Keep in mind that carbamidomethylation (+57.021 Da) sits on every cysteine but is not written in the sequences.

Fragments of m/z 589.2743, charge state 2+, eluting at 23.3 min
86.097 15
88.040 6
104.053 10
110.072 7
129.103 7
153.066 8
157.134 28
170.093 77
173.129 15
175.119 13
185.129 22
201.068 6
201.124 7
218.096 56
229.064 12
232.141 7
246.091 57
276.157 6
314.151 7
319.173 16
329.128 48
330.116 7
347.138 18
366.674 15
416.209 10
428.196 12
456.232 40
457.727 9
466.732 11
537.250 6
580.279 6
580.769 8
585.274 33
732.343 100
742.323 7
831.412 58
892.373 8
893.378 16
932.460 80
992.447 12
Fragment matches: 104.053: immonium M, 110.072: immonium H, 173.129: int(TV-28), 175.119: y1, 201.124: int(TV), 218.096: a2, 229.064: b2-17, 232.141: y2, 246.091: b2, 319.173: y3, 329.128: b3-18, 330.116: b3-17, 347.138: b3, 366.674: y6(2+), 416.209: y7(2+), 428.196: b4-18, 456.232: y4, 457.727: y8-18(2+), 466.732: y8(2+), 585.274: y5, 732.343: y6, 831.412: y7, 932.460: y8
Top candidate: NMTVFEHSGR
Match confidence: 99%
Close rivals: n/a
Modified residues: none; Elemental formula: C49H76N16O16S; Calculated monoisotopic mass: 1176.5346 Da; Mass error: -0.5 ppm; Bond coverage: 8 of 9; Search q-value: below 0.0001; Protein match: Ribonuclease J (rnj, Q0RDU7); Protein positions: 33-42; Order not fixed by the main ion series: N1-M2

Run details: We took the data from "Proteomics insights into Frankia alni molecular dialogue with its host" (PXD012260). In terms of species, the sample is from Frankia alni ACN14a. Experimental condition: strain: ACN14a. Protein digestion was performed with trypsin. Instrument: Q Exactive.